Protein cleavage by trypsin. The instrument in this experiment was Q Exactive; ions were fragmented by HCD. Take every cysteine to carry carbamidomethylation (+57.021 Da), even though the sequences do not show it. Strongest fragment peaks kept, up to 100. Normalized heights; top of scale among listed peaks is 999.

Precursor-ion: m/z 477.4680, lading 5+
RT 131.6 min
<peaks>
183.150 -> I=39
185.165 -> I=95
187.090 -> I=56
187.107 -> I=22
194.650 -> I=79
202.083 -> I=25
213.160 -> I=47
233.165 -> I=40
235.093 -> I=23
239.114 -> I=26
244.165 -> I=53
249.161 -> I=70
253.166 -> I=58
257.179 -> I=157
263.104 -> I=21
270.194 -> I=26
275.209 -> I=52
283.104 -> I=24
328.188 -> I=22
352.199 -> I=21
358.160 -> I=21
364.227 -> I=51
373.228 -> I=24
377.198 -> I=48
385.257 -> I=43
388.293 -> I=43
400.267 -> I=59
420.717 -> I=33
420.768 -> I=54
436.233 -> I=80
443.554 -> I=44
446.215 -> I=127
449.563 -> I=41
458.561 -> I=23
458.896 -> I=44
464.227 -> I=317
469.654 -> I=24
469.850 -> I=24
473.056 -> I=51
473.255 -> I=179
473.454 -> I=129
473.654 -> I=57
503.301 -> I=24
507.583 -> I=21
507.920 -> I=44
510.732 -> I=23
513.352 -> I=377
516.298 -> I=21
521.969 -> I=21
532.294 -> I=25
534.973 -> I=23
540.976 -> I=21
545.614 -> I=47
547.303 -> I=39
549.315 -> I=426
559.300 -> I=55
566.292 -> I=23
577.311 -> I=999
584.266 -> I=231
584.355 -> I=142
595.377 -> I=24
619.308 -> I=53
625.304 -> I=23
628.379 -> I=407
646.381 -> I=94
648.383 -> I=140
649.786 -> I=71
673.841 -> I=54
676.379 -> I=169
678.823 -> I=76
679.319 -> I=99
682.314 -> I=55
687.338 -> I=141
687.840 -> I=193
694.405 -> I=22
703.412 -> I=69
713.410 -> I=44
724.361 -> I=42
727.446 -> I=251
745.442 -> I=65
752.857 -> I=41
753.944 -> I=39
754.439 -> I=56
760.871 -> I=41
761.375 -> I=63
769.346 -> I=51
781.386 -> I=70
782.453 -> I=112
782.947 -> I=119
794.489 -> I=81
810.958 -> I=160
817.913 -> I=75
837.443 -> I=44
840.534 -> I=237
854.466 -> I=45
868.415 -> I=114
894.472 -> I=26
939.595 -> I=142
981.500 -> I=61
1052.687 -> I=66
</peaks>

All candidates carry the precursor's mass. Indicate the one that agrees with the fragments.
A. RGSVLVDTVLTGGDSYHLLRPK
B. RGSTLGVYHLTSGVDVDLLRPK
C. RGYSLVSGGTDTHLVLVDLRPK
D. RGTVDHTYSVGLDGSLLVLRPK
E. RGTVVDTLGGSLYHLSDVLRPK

(C)
How many b and y ions does each candidate match? 4 for A, 6 for B, 23 for C, 5 for D and 6 for E.

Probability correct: 99%
Marked peaks:
185.17 → int(LV-CO)
187.11 → int(VS)
202.08 → int(SGG)
213.16 → int(LV)
239.11 → int(TH)
244.17 → y2
257.18 → y4++
270.19 → int(LR)
328.19 → int(LVD)
352.20 → int(THL)
364.23 → y6++
377.20 → b3
400.27 → y3
420.77 → y7++
436.23 → a4
446.22 → b4-H2O
464.23 → b4
513.35 → y4
521.97 → y14+++
540.98 → y15+++
549.32 → a5
559.30 → b5-H2O
577.31 → b5
595.38 → y10++
628.38 → y5
648.38 → a6
676.38 → b6
694.41 → y12-H2O++
703.41 → y12++
727.45 → y6
753.94 → y13++
754.44 → y13++ 13C
782.45 → y14++
810.96 → y15++
840.53 → y7
854.47 → y16++
939.60 → y8
1052.69 → y9